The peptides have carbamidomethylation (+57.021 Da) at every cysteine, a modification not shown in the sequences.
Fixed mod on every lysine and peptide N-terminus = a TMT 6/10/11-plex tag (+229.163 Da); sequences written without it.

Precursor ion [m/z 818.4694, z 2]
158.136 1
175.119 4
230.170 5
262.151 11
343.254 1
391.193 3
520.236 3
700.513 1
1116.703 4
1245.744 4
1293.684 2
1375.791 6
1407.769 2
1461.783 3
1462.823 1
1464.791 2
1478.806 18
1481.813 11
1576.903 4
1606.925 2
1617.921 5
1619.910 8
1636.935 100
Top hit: LKSSLEEESR (prob. 99%)
Formula: C64[13C]8H124N16[15N]2O24
Precursor mass error: -0.2 ppm
Matched intensity: 19%
Bonds covered: 6 of 9
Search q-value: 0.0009
Protein: Periplakin (PPL, O60437)
Location: 1519-1528
Species: Homo sapiens
Assigned peaks:
  262.151 y2
  230.170 intact tag
  175.119 y1
  1245.744 b7
  1116.703 b6
  520.236 y4
  391.193 y3
  1293.684 y9
  343.254 b1
  700.513 b2

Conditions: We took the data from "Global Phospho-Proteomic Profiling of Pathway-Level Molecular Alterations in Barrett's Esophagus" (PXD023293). The sample was taken from Homo sapiens. Recorded for this sample: material: esophageal biopsy; multiplexed: Barrett's esophagus, paired adjacent normal and non-Barrett's control biopsies. Enzymatic digestion was performed using trypsin. Source instrument: Q Exactive HF-X. Note that fragments of known charge are reported as if singly charged.